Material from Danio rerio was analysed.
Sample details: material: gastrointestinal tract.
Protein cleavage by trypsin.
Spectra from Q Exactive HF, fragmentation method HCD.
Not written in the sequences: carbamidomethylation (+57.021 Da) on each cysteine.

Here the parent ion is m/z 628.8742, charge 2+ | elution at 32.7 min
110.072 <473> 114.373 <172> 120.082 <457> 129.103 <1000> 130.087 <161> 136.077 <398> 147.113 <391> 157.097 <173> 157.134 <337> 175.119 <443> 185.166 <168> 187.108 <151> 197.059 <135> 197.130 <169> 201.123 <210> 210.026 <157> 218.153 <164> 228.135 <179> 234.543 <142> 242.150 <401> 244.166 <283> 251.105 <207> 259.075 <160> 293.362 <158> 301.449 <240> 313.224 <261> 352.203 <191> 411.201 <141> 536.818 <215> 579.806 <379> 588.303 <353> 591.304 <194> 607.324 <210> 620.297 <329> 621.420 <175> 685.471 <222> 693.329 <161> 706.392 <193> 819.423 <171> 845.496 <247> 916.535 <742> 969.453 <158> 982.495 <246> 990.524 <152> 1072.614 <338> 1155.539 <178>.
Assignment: ALGVACSIIKPK 99%
Calculated mass: 1255.7322 Da; Organism: Danio rerio
Interpreted peaks:
mz,ion
129.103,y1-H2O
130.087,y1-NH3
147.113,y1
157.134,a2
228.135,internal GVA
242.150,b3
244.166,y2
536.818,y10++
685.471,y6
845.496,y7
916.535,y8
1072.614,y10